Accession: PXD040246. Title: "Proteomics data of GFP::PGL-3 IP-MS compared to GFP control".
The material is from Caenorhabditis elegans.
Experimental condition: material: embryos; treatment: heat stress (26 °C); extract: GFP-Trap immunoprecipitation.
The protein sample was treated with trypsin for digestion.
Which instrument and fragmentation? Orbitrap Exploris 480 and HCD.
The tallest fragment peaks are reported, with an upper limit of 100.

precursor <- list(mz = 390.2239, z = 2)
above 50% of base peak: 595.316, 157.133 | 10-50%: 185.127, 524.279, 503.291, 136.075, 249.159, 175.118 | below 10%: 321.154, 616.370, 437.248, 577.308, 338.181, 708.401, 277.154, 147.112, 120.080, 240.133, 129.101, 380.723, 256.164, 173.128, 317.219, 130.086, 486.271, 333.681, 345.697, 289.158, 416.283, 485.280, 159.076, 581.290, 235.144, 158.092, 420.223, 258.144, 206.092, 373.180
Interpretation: ALASVYR, probability 99%
Molecular formula: C35H58N10O10; Monoisotopic mass: 778.4337 Da; Mass error: -0.6 ppm; Intensity explained: 79%; Bonds covered: 6 of 6; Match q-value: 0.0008; Precursor neutral mass: 778.433 Da; Order not fixed by the main ion series: none
Fragment assignments: {"136.08": "Imm-Y", "157.13": "a2", "158.09": "y1-NH3", "159.08": "int AS", "175.12": "y1", "185.13": "b2", "240.13": "int ASV-H2O", "256.16": "b3", "258.14": "int ASV", "289.16": "y5-H2O++", "321.15": "y2-NH3", "338.18": "y2", "345.70": "y6-H2O++", "420.22": "y3-NH3", "437.25": "y3", "524.28": "y4", "577.31": "y5-H2O", "595.32": "y5", "708.40": "y6"}